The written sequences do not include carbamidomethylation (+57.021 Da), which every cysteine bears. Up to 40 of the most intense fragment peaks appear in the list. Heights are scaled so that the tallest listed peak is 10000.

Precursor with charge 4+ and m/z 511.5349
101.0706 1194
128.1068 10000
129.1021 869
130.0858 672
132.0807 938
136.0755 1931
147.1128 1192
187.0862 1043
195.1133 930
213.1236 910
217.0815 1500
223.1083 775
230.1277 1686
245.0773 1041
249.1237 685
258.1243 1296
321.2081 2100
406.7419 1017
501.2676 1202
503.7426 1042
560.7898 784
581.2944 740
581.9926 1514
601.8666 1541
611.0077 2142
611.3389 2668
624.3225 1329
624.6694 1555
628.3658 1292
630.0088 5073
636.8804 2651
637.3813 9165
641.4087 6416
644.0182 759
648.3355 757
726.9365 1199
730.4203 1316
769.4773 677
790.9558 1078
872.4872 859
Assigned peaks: imm(Q) at 101.07 | a1 at 128.11 | y1-H2O at 129.10 | y1-NH3 at 130.09 | imm(Y) at 136.08 | y1 at 147.11 | b2-H2O at 195.11 | b2 at 213.12 | y6²⁺ at 321.21 | b9²⁺ at 581.29 | y14³⁺ at 581.99 | y15³⁺ at 611.01 | y15³⁺ isotope at 611.34 | y16³⁺ at 630.01 | y6 at 641.41 | y7 at 769.48 | y13²⁺ at 790.96 | y14²⁺ at 872.49
Possible peptides: {"(ac)-LGSYEHRIYLQPGRLAK": 0.99}
Chemical formula: C93H147N27O25 | Share of listed intensity explained: 54% | Bond coverage: 8 of 16 | Source protein: Inter-alpha-trypsin inhibitor heavy chain H2 (ITIH2, P19823) | Location: 191-207 | Species: Homo sapiens | Precursor neutral mass: 2042.110 Da | Residues the ladder does not order: E5-Y9, P12-A16

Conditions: The sample is from Homo sapiens. Cleaved with trypsin. Fragmentation type: HCD.